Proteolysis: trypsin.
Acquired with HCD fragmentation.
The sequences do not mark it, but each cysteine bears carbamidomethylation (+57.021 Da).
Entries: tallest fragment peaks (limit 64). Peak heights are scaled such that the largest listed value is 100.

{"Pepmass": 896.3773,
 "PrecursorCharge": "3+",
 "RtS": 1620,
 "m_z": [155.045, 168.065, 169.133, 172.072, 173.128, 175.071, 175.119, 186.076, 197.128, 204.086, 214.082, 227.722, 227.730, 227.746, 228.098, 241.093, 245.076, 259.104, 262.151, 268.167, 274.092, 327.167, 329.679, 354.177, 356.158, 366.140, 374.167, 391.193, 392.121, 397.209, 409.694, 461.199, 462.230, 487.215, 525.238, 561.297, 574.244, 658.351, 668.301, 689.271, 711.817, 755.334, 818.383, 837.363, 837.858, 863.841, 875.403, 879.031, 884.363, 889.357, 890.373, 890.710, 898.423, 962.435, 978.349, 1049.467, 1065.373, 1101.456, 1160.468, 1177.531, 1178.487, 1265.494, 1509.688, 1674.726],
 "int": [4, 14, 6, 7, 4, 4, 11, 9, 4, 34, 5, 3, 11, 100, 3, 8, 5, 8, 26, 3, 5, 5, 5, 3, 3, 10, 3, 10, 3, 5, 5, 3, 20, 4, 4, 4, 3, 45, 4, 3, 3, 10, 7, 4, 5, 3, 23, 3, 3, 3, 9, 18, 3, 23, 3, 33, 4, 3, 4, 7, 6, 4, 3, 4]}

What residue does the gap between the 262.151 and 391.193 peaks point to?
The spacing of 129.042 matches glutamate (E), whose residue mass is 129.043.

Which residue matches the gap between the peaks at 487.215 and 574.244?
The two peaks differ by 87.029; this matches serine (S), residue mass 87.032.

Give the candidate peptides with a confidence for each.
GNSLDSDECSLSSGTQSSGCPVAESR
Confidence in the match: confident

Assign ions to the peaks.
155.045 b(2)-17 | 169.133 internal-PV-28 | 172.072 b(2) | 175.071 internal-SS | 175.119 y(1) | 197.128 internal-PV | 241.093 b(3)-18 | 245.076 internal-DE | 259.104 b(3) | 262.151 y(2) | 268.167 internal-PVA | 329.679 y(6)(2+) | 354.177 b(4)-18 | 374.167 y(3)-17 | 391.193 y(3) | 392.121 internal-SSGC | 397.209 internal-PVAE | 409.694 y(7)(2+) | 462.230 y(4) | 487.215 b(5) | 525.238 y(10)(2+) | 561.297 y(5) | 574.244 b(6) | 658.351 y(6) | 668.301 y(13)(2+) | 689.271 b(7) | 711.817 y(14)(2+) | 755.334 y(15)(2+) | 818.383 y(7) | 875.403 y(8) | 890.373 p-18(3+) | 890.710 p-18(3+) M+1 | 962.435 y(9) | 978.349 b(9) | 1049.467 y(10) | 1065.373 b(10) | 1177.531 y(11) | 1265.494 b(12)

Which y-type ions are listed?
y1, y2, y3, y4, y5, y6, y7, y8, y9, y10, y11, y13, y14 and y15.

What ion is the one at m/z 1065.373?
The m/z 1065.373 peak is b(10), meaning the first 10 residues (GNSLDSDECS), charge 1+.

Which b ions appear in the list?
b2, b3, b5, b6, b7, b9, b10 and b12.